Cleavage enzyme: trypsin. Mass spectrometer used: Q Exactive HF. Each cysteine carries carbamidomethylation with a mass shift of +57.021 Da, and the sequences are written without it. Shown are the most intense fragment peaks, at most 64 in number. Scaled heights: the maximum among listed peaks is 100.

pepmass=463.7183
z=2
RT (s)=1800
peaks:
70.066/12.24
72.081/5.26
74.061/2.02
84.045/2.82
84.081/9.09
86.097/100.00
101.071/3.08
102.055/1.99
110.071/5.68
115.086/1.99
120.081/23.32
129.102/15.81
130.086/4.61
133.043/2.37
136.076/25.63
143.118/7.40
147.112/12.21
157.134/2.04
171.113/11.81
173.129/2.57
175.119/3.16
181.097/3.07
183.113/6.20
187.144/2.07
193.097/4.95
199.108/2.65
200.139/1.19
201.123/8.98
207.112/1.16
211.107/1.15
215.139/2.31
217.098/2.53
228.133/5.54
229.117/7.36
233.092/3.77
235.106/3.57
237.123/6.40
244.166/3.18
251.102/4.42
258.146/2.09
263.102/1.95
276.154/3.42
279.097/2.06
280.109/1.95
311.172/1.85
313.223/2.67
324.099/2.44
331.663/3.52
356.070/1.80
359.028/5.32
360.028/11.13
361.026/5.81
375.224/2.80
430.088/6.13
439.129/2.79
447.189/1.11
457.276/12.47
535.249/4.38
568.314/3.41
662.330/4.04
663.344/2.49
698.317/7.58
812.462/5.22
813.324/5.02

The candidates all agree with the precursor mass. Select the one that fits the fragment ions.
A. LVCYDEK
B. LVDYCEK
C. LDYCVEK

Select C (LDYCVEK). Matched b and y ions per candidate: 2 for A, 2 for B and 6 for C.

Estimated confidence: confident, 99%
What each peak is: 147.11 [y1 +K] | 276.15 [y2 +E] | 375.22 [y3 +V] | 535.25 [y4 +C] | 698.32 [y5 +Y] | 229.12 [b2 +LD] | 129.10 [y1-H2O] | 130.09 [y1-NH3] | 258.15 [y2-H2O] | 211.11 [b2-H2O] | 201.12 [a2] | 251.10 [int(DY-CO)] | 279.10 [int(DY)] | 324.10 [int(YC)] | 439.13 [int(DYC)] | 72.08 [immonium V] | 84.05 [immonium E-H2O] | 84.08 [immonium K-NH3] | 86.10 [immonium L/I] | 102.06 [immonium E] | 133.04 [immonium C(cam)] | 136.08 [immonium Y]